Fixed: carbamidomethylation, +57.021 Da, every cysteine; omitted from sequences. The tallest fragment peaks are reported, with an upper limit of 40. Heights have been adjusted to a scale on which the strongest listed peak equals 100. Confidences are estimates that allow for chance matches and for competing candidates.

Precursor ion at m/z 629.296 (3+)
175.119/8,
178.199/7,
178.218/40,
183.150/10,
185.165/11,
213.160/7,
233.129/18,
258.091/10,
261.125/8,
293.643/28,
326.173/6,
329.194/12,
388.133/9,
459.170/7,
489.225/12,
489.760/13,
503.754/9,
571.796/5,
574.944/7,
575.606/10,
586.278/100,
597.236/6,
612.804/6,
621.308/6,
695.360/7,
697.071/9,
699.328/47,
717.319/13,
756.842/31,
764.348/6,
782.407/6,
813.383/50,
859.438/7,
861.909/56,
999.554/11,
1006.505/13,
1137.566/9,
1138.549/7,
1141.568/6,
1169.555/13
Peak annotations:
y1 +R 175.119
y3 +PG 329.194
y4 +C 489.225
y5 +P 586.278
y5(2+) 293.643
y6 +M 717.319
y12(2+) 756.842
y13(2+) +L 813.383
y14(2+) +P 861.909
y14(3+) 574.944
b2 +YP 261.125
b7 859.438
b9 +YF 1169.555
b11(2+) +MP 699.328
a2 233.129
a9 1141.568
internal PC 258.091
internal PLD 326.173
Suggested sequence: YPLDVRDYFMPCPGR
Estimated probability: 0.95
Other possibilities: YPLDVRDFYMPCPGR (0.05)
These differ by one swap of neighbours.
Modifications: only the fixed ones | Formula: C85H124N22O23S2 | Calculated monoisotopic mass: 1884.8651 Da | Share of listed intensity explained: 67% | Backbone bonds with an ion: 9 of 14 | Precursor neutral mass: 1884.866 Da | Order taken from the database: D4-D7, Y8-F9, P13-G14

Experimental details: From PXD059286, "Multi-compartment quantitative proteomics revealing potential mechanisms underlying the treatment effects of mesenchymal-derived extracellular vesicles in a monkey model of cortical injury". Taxon: Macaca mulatta. Experimental condition: material: depleted plasma; health: cortical injury of primary motor cortex; time: 14 days after injury (before second infusion). The digesting enzyme was trypsin. Fragmentation was carried out by HCD, with Orbitrap Fusion Lumos as the instrument.